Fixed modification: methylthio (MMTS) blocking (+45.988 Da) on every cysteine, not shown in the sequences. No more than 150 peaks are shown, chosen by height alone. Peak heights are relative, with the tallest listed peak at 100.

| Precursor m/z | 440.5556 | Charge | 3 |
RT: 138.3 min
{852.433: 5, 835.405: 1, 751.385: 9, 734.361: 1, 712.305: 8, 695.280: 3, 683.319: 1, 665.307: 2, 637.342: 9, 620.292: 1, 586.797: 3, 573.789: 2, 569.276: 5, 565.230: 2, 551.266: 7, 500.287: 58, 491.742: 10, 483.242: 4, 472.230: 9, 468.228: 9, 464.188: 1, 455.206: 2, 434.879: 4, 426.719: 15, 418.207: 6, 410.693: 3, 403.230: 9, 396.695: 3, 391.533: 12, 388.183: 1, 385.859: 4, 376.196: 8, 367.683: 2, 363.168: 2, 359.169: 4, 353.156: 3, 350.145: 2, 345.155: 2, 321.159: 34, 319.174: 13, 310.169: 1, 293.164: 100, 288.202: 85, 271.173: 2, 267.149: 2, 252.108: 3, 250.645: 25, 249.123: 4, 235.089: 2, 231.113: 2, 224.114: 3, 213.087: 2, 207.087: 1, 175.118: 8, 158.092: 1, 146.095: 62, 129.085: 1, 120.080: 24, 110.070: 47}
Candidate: (+26.02)-FFFTNHPDLR
Confidence in the match: fairly high, 90%
Monoisotopic mass: 1318.6459 Da | Share of listed intensity explained: 91% | Bond coverage: 9 of 9 | Precursor neutral mass: 1318.645 Da
Ion assignments: imm(H) at 110.070, imm(F) at 120.080, a1 at 146.095, y1-NH3 at 158.092, y1 at 175.118, internal PD at 213.087, internal NH-CO at 224.114, internal FT-H2O at 231.113, internal FT at 249.123, y4(2+) at 250.645, internal NH at 252.108, y2-NH3 at 271.173, y2 at 288.202, a2 at 293.164, y5-H2O(2+) at 310.169, y5(2+) at 319.174, b2 at 321.159, internal FTN-H2O at 345.155, internal HPD at 350.145, internal TNH at 353.156, internal FTN at 363.168, y6-NH3(2+) at 367.683, y6(2+) at 376.196, y3 at 403.230, b6(2+) at 410.693, y7-NH3(2+) at 418.207, y7(2+) at 426.719, p-NH3(3+) at 434.879, internal NHPD at 464.188, b3 at 468.228, y8-NH3(2+) at 491.742, y4 at 500.287, b4-H2O at 551.266, b4 at 569.276, y9(2+) at 573.789, y5 at 637.342, b5-H2O at 665.307, b5 at 683.319, y6-NH3 at 734.361, y6 at 751.385, y7-NH3 at 835.405, y7 at 852.433

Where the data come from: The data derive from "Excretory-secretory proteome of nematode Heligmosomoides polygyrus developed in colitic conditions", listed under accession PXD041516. Sample: Heligmosomoides polygyrus bakeri. Experimental condition: material: excretory-secretory products; time: L4 stage (6 days post infection). The protein sample was treated with trypsin for digestion. Tandem mass spectra were obtained on LTQ Orbitrap Elite.